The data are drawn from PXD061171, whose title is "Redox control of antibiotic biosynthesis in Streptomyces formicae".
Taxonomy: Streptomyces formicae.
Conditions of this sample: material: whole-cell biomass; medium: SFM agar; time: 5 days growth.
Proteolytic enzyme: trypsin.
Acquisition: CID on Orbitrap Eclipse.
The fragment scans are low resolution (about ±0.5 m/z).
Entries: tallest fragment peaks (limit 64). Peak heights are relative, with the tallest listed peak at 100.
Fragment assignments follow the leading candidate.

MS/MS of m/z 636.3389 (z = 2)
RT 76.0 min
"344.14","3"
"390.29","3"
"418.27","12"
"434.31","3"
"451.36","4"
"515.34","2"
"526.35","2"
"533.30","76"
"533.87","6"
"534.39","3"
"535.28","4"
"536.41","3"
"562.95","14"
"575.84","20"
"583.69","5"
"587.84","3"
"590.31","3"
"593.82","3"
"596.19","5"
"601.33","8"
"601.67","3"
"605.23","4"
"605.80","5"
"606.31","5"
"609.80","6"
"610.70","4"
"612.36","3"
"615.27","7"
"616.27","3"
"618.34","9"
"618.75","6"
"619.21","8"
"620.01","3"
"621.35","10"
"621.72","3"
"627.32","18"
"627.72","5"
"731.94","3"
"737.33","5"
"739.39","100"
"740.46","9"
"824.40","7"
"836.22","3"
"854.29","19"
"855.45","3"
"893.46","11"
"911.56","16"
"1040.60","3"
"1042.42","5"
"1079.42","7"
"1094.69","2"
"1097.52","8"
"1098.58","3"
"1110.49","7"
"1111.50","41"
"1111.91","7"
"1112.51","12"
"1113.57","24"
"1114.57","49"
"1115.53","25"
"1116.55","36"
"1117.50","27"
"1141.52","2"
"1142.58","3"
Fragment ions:
m/z 535.28: y_4
m/z 739.39: y_6 +GF
m/z 854.29: y_7 +D
m/z 418.27: b_1 +(tmtpro)-L
m/z 533.30: b_2 +D
m/z 590.31: b_3 +G
m/z 737.33: b_4 +F
m/z 824.40: b_5 +S
m/z 911.56: b_6 +S
m/z 1097.52: b_7 +W
m/z 344.14: y_2-NH3
m/z 515.34: b_2-H2O
m/z 893.46: b_6-H2O
m/z 390.29: a_1
m/z 627.32: parent-H2O²⁺
m/z 740.46: y_6+i
m/z 855.45: y_7+i
m/z 1098.58: b_7+i
Top candidate: (tmtpro)-LDGFSSWR
Match confidence: 99%
Calculated monoisotopic mass: 1270.6631 Da | Error: +0.1 ppm | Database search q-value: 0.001 | Neutral mass: 1270.663 Da